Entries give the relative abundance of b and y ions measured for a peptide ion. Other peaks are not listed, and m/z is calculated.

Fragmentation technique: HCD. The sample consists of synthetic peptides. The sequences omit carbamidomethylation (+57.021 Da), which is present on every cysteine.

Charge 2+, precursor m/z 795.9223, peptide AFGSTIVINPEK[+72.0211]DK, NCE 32
mz 147.1128 intensity 858 [y1]
mz 219.1128 intensity 1000 [b2]
mz 262.1397 intensity 634 [y2]
mz 276.1343 intensity 458 [b3]
mz 363.1663 intensity 66 [b4]
mz 462.2558 intensity 459 [y3]
mz 564.3190 intensity 18 [y9 2+]
mz 577.2980 intensity 18 [b6]
mz 658.3588 intensity 259 [y11 2+]
mz 676.3665 intensity 48 [b7]
mz 686.8696 intensity 36 [y12 2+]
mz 688.3512 intensity 945 [y5]
mz 760.4037 intensity 235 [y13 2+]
mz 789.4505 intensity 50 [b8]
mz 802.3941 intensity 637 [y6]
mz 915.4782 intensity 577 [y7]
mz 1014.5466 intensity 942 [y8]
mz 1127.6306 intensity 133 [y9]
mz 1228.6783 intensity 262 [y10]

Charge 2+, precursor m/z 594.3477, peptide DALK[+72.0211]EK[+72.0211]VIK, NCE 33
mz 147.1128 intensity 375 [y1]
mz 187.0713 intensity 388 [b2]
mz 260.1969 intensity 169 [y2]
mz 300.1554 intensity 105 [b3]
mz 315.1607 intensity 724 [b5 2+]
mz 359.2653 intensity 115 [y3]
mz 444.7737 intensity 129 [y6 2+]
mz 500.2715 intensity 56 [b4]
mz 501.3157 intensity 253 [y7 2+]
mz 536.8342 intensity 8 [y8 2+]
mz 559.3813 intensity 242 [y4]
mz 688.4240 intensity 800 [y5]
mz 829.4302 intensity 43 [b6]
mz 888.5400 intensity 1000 [y6]
mz 1001.6241 intensity 369 [y7]

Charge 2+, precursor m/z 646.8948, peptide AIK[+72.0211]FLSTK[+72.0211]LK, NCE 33
mz 147.1128 intensity 64 [y1]
mz 185.1284 intensity 128 [b2]
mz 260.1969 intensity 73 [y2]
mz 385.2445 intensity 434 [b3]
mz 460.3130 intensity 134 [y3]
mz 532.3130 intensity 53 [b4]
mz 554.8342 intensity 125 [y8 2+]
mz 561.3607 intensity 141 [y4]
mz 611.3763 intensity 12 [y9 2+]
mz 645.3970 intensity 11 [b5]
mz 648.3926 intensity 498 [y5]
mz 732.4291 intensity 7 [b6]
mz 761.4767 intensity 683 [y6]
mz 908.5452 intensity 1000 [y7]
mz 1108.6613 intensity 476 [y8]

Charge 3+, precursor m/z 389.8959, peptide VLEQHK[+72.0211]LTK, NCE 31
mz 147.1128 intensity 1000 [y1]
mz 213.1598 intensity 204 [b2]
mz 248.1605 intensity 171 [y2]
mz 304.1635 intensity 62 [b5 2+]
mz 349.7134 intensity 149 [y5 2+]
mz 361.2445 intensity 122 [y3]
mz 413.7427 intensity 96 [y6 2+]
mz 470.2609 intensity 109 [b4]
mz 478.2640 intensity 295 [y7 2+]
mz 534.8060 intensity 871 [y8 2+]
mz 561.3607 intensity 233 [y4]
mz 698.4196 intensity 253 [y5]
mz 807.4359 intensity 3 [b6]
mz 826.4781 intensity 136 [y6]
mz 955.5207 intensity 50 [y7]

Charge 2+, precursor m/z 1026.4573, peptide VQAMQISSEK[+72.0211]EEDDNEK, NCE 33
mz 228.1343 intensity 844 [b2]
mz 299.1714 intensity 1000 [b3]
mz 390.1983 intensity 236 [y3]
mz 430.2119 intensity 157 [b4]
mz 505.2253 intensity 235 [y4]
mz 620.2522 intensity 314 [y5]
mz 878.3374 intensity 456 [y7]
mz 1078.4535 intensity 332 [y8]
mz 1294.5281 intensity 414 [y10]
mz 1381.5602 intensity 843 [y11]
mz 1494.6442 intensity 454 [y12]

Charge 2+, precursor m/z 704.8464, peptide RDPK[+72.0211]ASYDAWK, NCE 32
mz 147.1128 intensity 1000 [y1]
mz 272.1353 intensity 335 [b2]
mz 320.6743 intensity 84 [b5 2+]
mz 333.1921 intensity 326 [y2]
mz 385.1794 intensity 103 [y6 2+]
mz 404.2292 intensity 338 [y3]
mz 503.2354 intensity 35 [b8 2+]
mz 519.2562 intensity 60 [y4]
mz 520.7560 intensity 23 [y8 2+]
mz 569.3042 intensity 52 [b4]
mz 631.7936 intensity 27 [b10 2+]
mz 640.3413 intensity 488 [b5]
mz 682.3195 intensity 6 [y5]
mz 727.3734 intensity 137 [b6]
mz 769.3515 intensity 18 [y6]
mz 890.4366 intensity 35 [b7]
mz 1005.4636 intensity 705 [b8]
mz 1040.5048 intensity 39 [y8]
mz 1076.5007 intensity 602 [b9]
mz 1137.5575 intensity 78 [y9]
mz 1262.5801 intensity 137 [b10]

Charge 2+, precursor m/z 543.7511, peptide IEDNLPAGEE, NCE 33
mz 148.0604 intensity 947 [y1]
mz 243.1339 intensity 243 [b2]
mz 334.1245 intensity 150 [y3]
mz 358.1609 intensity 152 [b3]
mz 405.1616 intensity 98 [y4]
mz 472.2038 intensity 527 [b4]
mz 502.2144 intensity 1000 [y5]
mz 585.2878 intensity 453 [b5]
mz 682.3406 intensity 135 [b6]

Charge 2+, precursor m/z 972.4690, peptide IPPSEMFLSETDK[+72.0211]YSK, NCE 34
mz 147.1128 intensity 193 [y1]
mz 211.1441 intensity 259 [b2]
mz 234.1448 intensity 232 [y2]
mz 397.2082 intensity 213 [y3]
mz 597.3243 intensity 208 [y4]
mz 712.3512 intensity 103 [y5]
mz 774.3685 intensity 59 [b13 2+]
mz 802.3804 intensity 112 [b7]
mz 813.3989 intensity 170 [y6]
mz 867.4006 intensity 107 [y14 2+]
mz 915.9269 intensity 1000 [y15 2+]
mz 942.4415 intensity 349 [y7]
mz 1029.4735 intensity 273 [y8]
mz 1142.5576 intensity 261 [y9]
mz 1289.6260 intensity 176 [y10]
mz 1420.6665 intensity 137 [y11]
mz 1636.7411 intensity 64 [y13]
mz 1733.7938 intensity 320 [y14]